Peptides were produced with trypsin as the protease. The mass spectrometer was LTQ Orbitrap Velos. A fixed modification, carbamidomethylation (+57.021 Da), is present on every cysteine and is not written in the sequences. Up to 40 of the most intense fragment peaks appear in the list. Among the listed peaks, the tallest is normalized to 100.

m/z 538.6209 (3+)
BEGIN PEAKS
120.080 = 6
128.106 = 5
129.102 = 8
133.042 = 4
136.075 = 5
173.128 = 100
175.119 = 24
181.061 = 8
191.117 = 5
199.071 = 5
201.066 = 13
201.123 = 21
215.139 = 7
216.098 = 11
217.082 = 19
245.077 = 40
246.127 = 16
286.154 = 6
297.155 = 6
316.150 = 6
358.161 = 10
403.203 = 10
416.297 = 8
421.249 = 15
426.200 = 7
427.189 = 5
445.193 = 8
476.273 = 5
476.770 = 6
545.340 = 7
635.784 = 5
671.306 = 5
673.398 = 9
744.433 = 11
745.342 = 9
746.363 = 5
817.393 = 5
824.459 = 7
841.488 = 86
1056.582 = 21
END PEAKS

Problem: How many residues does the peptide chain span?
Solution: 14 amino acid residues.

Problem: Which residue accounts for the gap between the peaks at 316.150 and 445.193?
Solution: With a residue mass of 129.043, glutamate (E) matches the gap of 129.043.

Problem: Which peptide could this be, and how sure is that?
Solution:
#1 SLDEISQPAQELKR (prob. 99%)

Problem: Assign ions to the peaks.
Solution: 173.128 a2 | 175.119 y1 | 201.123 b2 | 216.098 internal-SQ | 217.082 internal-DE-CO | 245.077 internal-DE | 297.155 internal-QPA | 316.150 b3 | 358.161 internal-LDE | 416.297 y3 | 421.249 y7++ | 426.200 internal-PAQE | 445.193 b4 | 476.273 y8-H2O++ | 545.340 y4 | 673.398 y5 | 744.433 y6 | 824.459 y7-NH3 | 841.488 y7 | 1056.582 y9

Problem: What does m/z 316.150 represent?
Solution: m/z 316.150 is labelled b3, which refers to the first 3 residues (SLD), charge 1+.